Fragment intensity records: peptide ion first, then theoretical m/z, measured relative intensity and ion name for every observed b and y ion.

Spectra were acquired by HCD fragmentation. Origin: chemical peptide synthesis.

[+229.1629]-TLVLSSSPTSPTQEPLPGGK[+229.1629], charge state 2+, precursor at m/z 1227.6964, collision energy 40
331.218 26 b1
376.276 24 y1
433.297 8 y2
444.302 43 b2
490.319 8 y3
543.370 46 b3
587.371 100 y4
656.454 27 b4
700.456 7 y5
743.486 16 b5
797.508 31 y6
830.518 10 b6
917.551 13 b7
926.551 3 y7
1054.609 2 y8
1115.651 4 b9
1155.657 2 y9
1202.683 6 b10
1252.710 6 y10
1537.842 2 y13

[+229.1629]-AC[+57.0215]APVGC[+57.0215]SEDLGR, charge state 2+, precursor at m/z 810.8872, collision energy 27
175.119 12 y1
232.140 5 y2
301.207 24 b1
345.224 100 y3
460.251 13 y4
461.238 26 b2
532.275 49 b3
545.253 3 y10^2
580.772 2 y11^2
629.328 3 b4
676.326 5 y6
728.396 21 b5
785.418 7 b6
836.357 3 y7
893.378 10 y8
945.448 8 b7
992.447 4 y9
1032.480 4 b8
1089.499 48 y10
1160.536 16 y11
1161.523 19 b9
1276.550 76 b10
1320.567 26 y12
1389.634 6 b11
1446.656 11 b12

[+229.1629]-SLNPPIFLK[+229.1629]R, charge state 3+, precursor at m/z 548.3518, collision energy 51
175.119 46 y1
317.202 49 b1
430.286 45 b2
501.837 5 y6^2
532.377 2 y2
544.329 100 b3
550.363 5 y7^2
641.382 6 b4
645.461 1 y3
738.435 1 b5
792.529 3 y4
905.613 2 y5
1002.666 8 y6
1099.719 5 y7

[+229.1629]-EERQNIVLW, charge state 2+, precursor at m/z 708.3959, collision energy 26
205.097 12 y1
318.181 16 y2
359.213 4 b1
386.711 1 b4^2
443.733 4 b5^2
488.255 2 b2
500.275 14 b6^2
549.809 57 b7^2
606.351 100 b8^2
644.357 2 b3
886.458 2 b5
928.536 2 y7
999.542 5 b6
1057.579 5 y8
1098.610 16 b7
1211.695 7 b8

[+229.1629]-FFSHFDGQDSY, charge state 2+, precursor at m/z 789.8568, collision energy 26
182.081 3 y1
269.113 2 y2
377.239 3 b1
384.140 2 y3
448.237 5 b5^2
505.750 20 b6^2
512.199 2 y4
524.307 4 b2
534.261 9 b7^2
569.220 3 y5
598.290 37 b8^2
611.339 10 b3
655.804 100 b9^2
684.247 4 y6
699.320 48 b10^2
748.398 30 b4
831.316 7 y7
895.466 18 b5
968.374 3 y8
1010.493 19 b6
1055.406 2 y9
1067.515 7 b7
1195.573 4 b8
1202.475 1 y10
1310.600 2 b9

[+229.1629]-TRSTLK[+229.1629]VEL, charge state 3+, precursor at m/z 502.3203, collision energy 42
132.102 56 y1
244.163 100 b2^2
261.145 12 y2
287.679 25 b3^2
331.218 34 b1
338.203 28 b4^2
359.239 6 y4^2
360.213 6 y3
394.745 22 b5^2
466.305 3 y6^2
487.319 34 b2
509.821 9 y7^2
573.374 47 b6^2
587.871 19 y8^2
622.908 6 b7^2
687.429 6 b8^2
717.471 47 y4
788.483 69 b5
830.555 19 y5
931.603 12 y6
1018.635 12 y7

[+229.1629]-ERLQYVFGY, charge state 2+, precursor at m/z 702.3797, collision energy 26
182.081 13 y1
239.103 21 y2
359.213 3 b1
378.732 5 b4^2
386.171 22 y3
460.264 17 b5^2
485.239 2 y4
509.798 71 b6^2
515.314 4 b2
583.332 100 b7^2
611.843 75 b8^2
628.398 3 b3
648.303 3 y5
756.457 8 b4
919.520 17 b5
1018.588 49 b6
1045.547 9 y8
1165.657 19 b7
1222.678 10 b8